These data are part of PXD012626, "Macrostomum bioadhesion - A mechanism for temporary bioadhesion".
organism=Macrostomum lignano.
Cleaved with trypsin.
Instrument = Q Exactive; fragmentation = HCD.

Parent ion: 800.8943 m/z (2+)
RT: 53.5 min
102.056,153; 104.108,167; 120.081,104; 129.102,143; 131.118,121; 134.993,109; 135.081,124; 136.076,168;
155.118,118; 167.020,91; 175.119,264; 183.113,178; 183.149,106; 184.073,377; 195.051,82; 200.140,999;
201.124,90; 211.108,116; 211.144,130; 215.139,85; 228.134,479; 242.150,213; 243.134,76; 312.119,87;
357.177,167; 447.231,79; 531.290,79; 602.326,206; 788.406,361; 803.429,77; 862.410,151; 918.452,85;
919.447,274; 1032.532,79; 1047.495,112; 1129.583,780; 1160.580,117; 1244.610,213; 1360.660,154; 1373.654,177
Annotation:
y1 +R: 175.119
y4 +QVE: 531.290
y5 +A: 602.326
y6 +W: 788.406
y7 +M: 919.447
y8 +L: 1032.532
y9 +P: 1129.583
y10 +D: 1244.610
y11 +E: 1373.654
b2 +NL: 228.134
b3 +E: 357.177
b2-NH3: 211.108
a2: 200.140
internal-PL-CO: 183.149
internal-PL: 211.144
internal-LE-CO: 215.139
internal-LE: 243.134
imm(E): 102.056
Peptide call: NLEDPLMWAQVER [firm, 99%]
Formula: C70H109N19O22S | Calculated mass: 1599.7715 Da | Precursor error: +1.6 ppm
Probable second peptide in the scan: LQAELEDATVDLER/2 at m/z 801.41, with b2 242.150, y7 803.429, y8 918.452, y9 1047.495, y10 1160.580, y12 1360.660